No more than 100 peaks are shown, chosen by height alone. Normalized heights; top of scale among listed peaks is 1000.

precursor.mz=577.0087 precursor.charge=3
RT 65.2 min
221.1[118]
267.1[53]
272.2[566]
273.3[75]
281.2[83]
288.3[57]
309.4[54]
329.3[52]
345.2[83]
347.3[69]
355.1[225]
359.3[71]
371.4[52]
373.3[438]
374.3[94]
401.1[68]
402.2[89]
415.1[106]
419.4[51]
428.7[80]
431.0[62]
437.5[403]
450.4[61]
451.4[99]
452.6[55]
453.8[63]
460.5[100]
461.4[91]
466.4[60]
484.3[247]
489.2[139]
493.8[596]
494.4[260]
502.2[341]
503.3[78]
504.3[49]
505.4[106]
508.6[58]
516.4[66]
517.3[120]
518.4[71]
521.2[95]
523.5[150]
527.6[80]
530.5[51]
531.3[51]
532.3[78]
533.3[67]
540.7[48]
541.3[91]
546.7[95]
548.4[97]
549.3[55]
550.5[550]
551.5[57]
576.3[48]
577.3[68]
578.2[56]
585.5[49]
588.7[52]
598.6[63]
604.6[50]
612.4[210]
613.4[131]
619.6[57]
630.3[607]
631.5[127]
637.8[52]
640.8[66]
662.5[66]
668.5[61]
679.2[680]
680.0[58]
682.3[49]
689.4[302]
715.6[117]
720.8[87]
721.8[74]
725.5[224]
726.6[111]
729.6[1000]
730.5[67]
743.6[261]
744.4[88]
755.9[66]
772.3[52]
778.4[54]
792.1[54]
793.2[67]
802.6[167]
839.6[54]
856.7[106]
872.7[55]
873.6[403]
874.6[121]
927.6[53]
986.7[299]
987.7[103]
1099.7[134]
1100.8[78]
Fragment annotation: [(272.2, "y2"), (373.3, "y3"), (374.3, "y3 iso1"), (437.5, "b6++"), (484.3, "y4-H2O"), (493.8, "b7++"), (502.2, "y4"), (503.3, "y4 iso1"), (505.4, "b2"), (521.2, "y9++"), (550.5, "b8++"), (612.4, "y5-H2O"), (630.3, "y5"), (631.5, "y5 iso1"), (679.2, "b10++"), (689.4, "b4"), (729.6, "b11++"), (743.6, "y6"), (744.4, "y6 iso1"), (802.6, "b5"), (856.7, "y7"), (873.6, "b6"), (874.6, "b6 iso1"), (927.6, "y8"), (986.7, "b7"), (987.7, "b7 iso1"), (1099.7, "b8"), (1100.8, "b8 iso1")]
Assignment: (+304.21)-AELALALLQETPR 99%
Chemical formula: C70[13C]7H133N20[15N]O23; Precursor mass error: -2.6 ppm; Matched intensity: 59%; Bond coverage: 9 of 12; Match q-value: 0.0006; Protein match: RBR-type E3 ubiquitin transferase (Rnf31, E9PU29); Neutral mass: 1728.004 Da

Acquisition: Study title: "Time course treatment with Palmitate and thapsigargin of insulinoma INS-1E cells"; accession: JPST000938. The sample material stems from Rattus rattus. The sample: material: INS-1E insulinoma cells; strain: INS-1E. Enzyme: trypsin. Measured on LTQ Orbitrap Velos (CID). Fragment masses are of low resolution, good to about 0.5 m/z.